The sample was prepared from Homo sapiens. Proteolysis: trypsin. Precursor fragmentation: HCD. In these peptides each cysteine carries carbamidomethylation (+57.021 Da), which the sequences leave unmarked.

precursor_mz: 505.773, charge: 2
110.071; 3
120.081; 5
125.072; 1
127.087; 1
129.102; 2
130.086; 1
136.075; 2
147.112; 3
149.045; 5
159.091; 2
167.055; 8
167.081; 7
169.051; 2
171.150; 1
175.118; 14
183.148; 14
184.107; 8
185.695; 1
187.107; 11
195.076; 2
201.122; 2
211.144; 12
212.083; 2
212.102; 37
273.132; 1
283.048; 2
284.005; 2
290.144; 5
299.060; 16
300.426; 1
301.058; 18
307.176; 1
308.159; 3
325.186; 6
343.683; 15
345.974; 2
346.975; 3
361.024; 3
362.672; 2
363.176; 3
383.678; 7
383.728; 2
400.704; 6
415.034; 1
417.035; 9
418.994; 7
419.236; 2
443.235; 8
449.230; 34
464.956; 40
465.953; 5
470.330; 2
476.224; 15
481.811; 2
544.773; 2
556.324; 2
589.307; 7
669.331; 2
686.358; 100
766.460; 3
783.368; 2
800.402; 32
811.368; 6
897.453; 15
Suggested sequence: LPNPLWDR
Match confidence: 99%
Formula: C47H71N13O12
Calculated mass: 1009.5345 Da
From protein: LBH domain-containing protein 1 (LBHD1, Q9BQE6)
Taxon: Homo sapiens
Stretches of unproven order: none
Fragment assignments:
y1: 175.118
y2: 290.144
y3: 476.224
y4: 589.307
y5: 686.358
y5 2+: 343.683
y6: 800.402
y6 2+: 400.704
y7: 897.453
y7 2+: 449.230
b2: 211.144
b3: 325.186
y5-NH3: 669.331
y6-NH3: 783.368
b3-H2O: 307.176
b3-NH3: 308.159
a2: 183.148
int. PN-CO: 184.107
int. PN: 212.102
W immonium: 159.091